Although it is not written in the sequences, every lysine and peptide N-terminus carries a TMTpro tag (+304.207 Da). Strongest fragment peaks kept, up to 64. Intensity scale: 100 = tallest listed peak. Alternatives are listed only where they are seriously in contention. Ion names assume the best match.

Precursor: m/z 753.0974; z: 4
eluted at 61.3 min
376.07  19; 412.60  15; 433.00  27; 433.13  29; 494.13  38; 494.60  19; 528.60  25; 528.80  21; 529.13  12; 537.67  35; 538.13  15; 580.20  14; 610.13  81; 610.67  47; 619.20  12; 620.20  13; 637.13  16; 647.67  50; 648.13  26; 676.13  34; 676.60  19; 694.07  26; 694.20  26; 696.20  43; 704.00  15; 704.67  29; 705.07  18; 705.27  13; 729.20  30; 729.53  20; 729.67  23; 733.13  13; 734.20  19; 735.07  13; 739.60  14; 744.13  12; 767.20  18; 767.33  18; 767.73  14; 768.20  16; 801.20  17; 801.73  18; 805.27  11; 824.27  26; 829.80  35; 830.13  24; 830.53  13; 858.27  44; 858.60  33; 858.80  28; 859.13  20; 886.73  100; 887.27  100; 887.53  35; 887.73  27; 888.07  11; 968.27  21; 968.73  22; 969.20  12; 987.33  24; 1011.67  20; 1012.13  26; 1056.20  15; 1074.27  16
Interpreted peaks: {"376.07": "y4", "433.13": "y5 +G", "580.20": "y6 +F", "637.13": "y7 +G", "694.20": "y8 +G", "729.20": "y17++", "801.73": "y19++ +SG", "829.80": "y20++ +G", "858.27": "y21++ +G", "886.73": "y22++ +G", "968.27": "y23++ +Y", "620.20": "b5", "767.20": "b6 +F", "824.27": "b7 +G", "987.33": "b8 +Y", "805.27": "b16++", "734.20": "y9-NH3", "619.20": "y7-H2O or b10++"}
Top hit: GGGGSFGYSYGGGSGGGFSASSLGGGFGGGSR - firm
Modified residues: only the fixed ones; Formula: C123[13C]7H186N36[15N]2O45; Precursor mass error: -0.2 ppm; Organism: Homo sapiens

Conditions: organism=Homo sapiens. Conditions of this sample: material: pluripotent stem cell chromatin; extract: anti-PCGF3+5 chromatin immunoprecipitation (RIME). Protein cleavage by trypsin. For these measurements the instrument was Orbitrap Fusion Lumos and fragmentation was done by CID. Expect fragment mass errors of up to 0.5 m/z.